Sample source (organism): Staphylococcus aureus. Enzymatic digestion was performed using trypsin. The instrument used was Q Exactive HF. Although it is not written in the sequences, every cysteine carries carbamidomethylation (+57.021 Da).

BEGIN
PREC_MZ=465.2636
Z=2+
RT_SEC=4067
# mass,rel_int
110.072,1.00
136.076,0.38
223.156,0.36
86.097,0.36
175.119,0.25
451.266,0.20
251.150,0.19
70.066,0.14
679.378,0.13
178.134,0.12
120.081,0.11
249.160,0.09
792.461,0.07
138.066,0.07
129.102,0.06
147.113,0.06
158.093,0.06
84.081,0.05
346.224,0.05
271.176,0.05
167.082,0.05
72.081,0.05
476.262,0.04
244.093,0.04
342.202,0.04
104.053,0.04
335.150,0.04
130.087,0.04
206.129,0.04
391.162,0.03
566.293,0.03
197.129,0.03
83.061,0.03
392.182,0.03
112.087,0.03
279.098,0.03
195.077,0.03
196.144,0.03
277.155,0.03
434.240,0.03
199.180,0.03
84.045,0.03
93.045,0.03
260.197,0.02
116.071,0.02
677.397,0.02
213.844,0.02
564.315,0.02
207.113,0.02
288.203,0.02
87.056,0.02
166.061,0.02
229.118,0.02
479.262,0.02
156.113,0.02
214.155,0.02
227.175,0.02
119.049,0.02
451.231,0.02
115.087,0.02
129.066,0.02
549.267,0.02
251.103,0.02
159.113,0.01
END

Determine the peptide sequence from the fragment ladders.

The neutral mass calculated from the precursor m/z 465.2636 and charge 2+ is 928.513 Da.

Starting from water plus a proton (19.018), the y series reads from the C-terminus:
y1 175.119: +156.101 = R
y2 288.203: +113.084 = L/I
y3 451.266: +163.063 = Y
y4 566.293: +115.027 = possibly D
y5 679.378: +113.085 = L/I
y6 792.461: +113.083 = L/I
Last y -> MH+ (whole peptide): 137.06 = H

The b ions, taken from the N-terminus, build up from a proton (1.007):
b2 251.150: +250.143 = tentatively H + L/I, order unknown
b4 479.262: +228.112 = tentatively D + L/I, or E + V, or M + P, order unknown
The gap from the last b ion to the whole peptide (MH+, less water) is 432.25, which corresponds to an unresolved gap

What the steps support is HLL<115.027>YLR; they leave the rest open. I and L are not distinguished.

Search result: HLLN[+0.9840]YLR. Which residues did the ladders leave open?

N[+0.9840] accounts for the 115.027 gap (calc. 115.027).
Total: 928.513 Da calculated, 928.513 Da from the precursor.

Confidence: 99%
Ion assignments: immonium L/I at 86.097, immonium H at 110.072, immonium R-NH3 at 112.087, immonium Y at 136.076, y1-NH3 at 158.093, y1 at 175.119, int LL-CO at 199.180, a2 at 223.156, int LL at 227.175, int LN[+0.9840] at 229.118, int YL-CO at 249.160, int N[+0.9840]Y-CO at 251.103, b2 at 251.150, y2-NH3 at 271.176, int YL at 277.155, int N[+0.9840]Y at 279.098, y2 at 288.203, int LLN[+0.9840] at 342.202, b3-H2O at 346.224, int LN[+0.9840]Y at 392.182, y3-NH3 at 434.240, y3 at 451.266, b4 at 479.262, y4-NH3 at 549.267, y4 at 566.293, y5 at 679.378, y6 at 792.461